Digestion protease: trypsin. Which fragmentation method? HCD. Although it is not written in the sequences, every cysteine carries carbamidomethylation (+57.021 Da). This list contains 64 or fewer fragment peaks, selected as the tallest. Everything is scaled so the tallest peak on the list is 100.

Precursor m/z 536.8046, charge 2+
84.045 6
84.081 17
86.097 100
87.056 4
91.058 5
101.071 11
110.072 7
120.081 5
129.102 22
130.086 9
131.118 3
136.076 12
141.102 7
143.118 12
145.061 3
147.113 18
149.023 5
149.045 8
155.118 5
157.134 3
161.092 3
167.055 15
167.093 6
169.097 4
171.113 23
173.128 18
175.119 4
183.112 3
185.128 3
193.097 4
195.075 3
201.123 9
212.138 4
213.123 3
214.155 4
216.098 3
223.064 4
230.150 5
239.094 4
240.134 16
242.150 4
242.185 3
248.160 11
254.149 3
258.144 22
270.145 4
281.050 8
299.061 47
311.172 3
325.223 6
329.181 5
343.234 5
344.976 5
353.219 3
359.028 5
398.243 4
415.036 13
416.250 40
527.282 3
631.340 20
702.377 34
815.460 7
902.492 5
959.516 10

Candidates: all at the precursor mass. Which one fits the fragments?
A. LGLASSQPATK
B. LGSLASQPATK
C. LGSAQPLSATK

Option: B; peptide: LGSLASQPATK. Matched b and y fragment ions: 7 for A, 10 for B and 8 for C.

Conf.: almost certain
Fragment assignments: imm L/I at 86.097, y4 at 416.250, y7 at 702.377, b2 at 171.113, y1-H2O at 129.102, b3 at 258.144, y6 at 631.340, internal-SL-CO at 173.128, y1 at 147.113, imm K-NH3 at 84.081, b3-H2O at 240.134, a2 at 143.118, y2 at 248.160, imm Q at 101.071, y10 at 959.516, internal-SL at 201.123, y1-NH3 at 130.086, y8 at 815.460, internal-PA-CO at 141.102, imm Q-NH3 at 84.045, y9 at 902.492, internal-GSLA at 329.181, a3 at 230.150, internal-PAT at 270.145, internal-PA at 169.097, y4-H2O at 398.243, y5-NH3 at 527.282, internal-LA at 185.128, internal-GS at 145.061, internal-SQ at 216.098, internal-SL-H2O at 183.112, b4-H2O at 353.219, internal-LA-CO at 157.134